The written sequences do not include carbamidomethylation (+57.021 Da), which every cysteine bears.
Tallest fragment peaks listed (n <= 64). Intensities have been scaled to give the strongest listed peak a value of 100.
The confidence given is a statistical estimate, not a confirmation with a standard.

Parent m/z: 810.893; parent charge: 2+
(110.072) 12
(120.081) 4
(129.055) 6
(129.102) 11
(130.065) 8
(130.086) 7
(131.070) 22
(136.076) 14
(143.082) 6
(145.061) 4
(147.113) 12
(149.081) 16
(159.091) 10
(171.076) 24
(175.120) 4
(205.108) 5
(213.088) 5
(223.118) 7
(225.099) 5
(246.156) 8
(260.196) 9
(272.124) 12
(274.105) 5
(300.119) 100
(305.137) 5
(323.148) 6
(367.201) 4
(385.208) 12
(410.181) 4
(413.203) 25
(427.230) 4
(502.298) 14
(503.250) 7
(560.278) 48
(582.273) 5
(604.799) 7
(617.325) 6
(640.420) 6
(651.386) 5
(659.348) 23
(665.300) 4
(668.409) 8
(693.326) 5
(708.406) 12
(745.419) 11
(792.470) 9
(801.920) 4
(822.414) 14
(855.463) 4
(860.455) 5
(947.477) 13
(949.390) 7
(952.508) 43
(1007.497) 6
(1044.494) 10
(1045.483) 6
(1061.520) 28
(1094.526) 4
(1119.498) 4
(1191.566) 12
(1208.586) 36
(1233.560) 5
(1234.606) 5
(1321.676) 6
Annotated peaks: 120.081: F immonium, 129.102: y(1)-H2O, 130.086: y(1)-NH3, 143.082: a(2), 147.113: y(1), 171.076: b(2), 260.196: y(2), 272.124: a(3), 300.119: b(3), 385.208: a(4), 413.203: b(4), 502.298: y(4), 604.799: y(10)^2, 617.325: y(5), 745.419: y(6), 860.455: y(7), 947.477: y(8), 1044.494: y(9)-NH3, 1061.520: y(9), 1119.498: b(10), 1191.566: y(10)-NH3, 1208.586: y(10), 1321.676: y(11)
Suggested sequence: [Delta:H(2)C(2)]-SGEIFNSDKDNQIK
Assignment confidence: 85%
Lower-ranked matches: none
Modifications: an acetaldehyde adduct on the N-terminus
Cleavages seen: 11 of 13
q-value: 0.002
Residues whose order the peaks leave open: S1-G2, N11-Q12

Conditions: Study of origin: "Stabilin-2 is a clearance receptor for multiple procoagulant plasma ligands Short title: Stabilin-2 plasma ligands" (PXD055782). The sample material stems from Homo sapiens. Experimental condition: material: cultured cells incubated with human plasma; treatment: human plasma and biotin (TurboID proximity labeling); extract: streptavidin pull-down of biotinylated proteins. Protein cleavage by trypsin. Spectra were acquired by HCD fragmentation; the instrument was Q Exactive.